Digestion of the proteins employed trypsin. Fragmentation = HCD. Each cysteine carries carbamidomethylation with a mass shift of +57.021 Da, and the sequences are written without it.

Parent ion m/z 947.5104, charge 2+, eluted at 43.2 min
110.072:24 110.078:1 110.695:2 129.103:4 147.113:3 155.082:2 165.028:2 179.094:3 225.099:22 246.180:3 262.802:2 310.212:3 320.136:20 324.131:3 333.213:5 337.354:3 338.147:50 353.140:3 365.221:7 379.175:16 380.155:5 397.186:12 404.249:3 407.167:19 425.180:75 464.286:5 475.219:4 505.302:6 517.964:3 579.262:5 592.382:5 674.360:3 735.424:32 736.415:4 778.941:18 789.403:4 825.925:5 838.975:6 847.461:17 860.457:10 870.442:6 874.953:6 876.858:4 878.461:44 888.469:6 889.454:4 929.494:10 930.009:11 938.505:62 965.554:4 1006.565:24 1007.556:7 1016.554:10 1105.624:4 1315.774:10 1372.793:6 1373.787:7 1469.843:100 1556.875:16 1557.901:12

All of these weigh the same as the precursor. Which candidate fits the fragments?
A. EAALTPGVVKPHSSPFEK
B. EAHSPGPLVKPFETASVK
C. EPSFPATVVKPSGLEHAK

B fits best.

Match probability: 0.99
Assigned peaks:
1469.843	y(14)
425.180	b(4)
938.505	p-H2O++
338.147	b(3)
878.461	y(8)
735.424	y(14)++
110.072	immonium H
1006.565	y(9)
225.099	internal HS
320.136	b(3)-H2O
407.167	b(4)-H2O
778.941	y(15)++
847.461	y(16)++
1556.875	y(15)
379.175	internal HSPG
397.186	a(4)
1315.774	y(12)
860.457	y(8)-H2O
1016.554	b(10)
365.221	internal PGPL
1373.787	y(13) 13C
1372.793	y(13)
505.302	y(5)
888.469	b(9)
870.442	b(9)-H2O
464.286	internal PGPLV
592.382	internal PGPLVK
579.262	b(6)
333.213	y(3)
475.219	internal PFET
789.403	b(8)
129.103	y(1)-H2O
1105.624	y(10)
404.249	y(4)
147.113	y(1)
310.212	internal PLV
246.180	y(2)
155.082	internal PG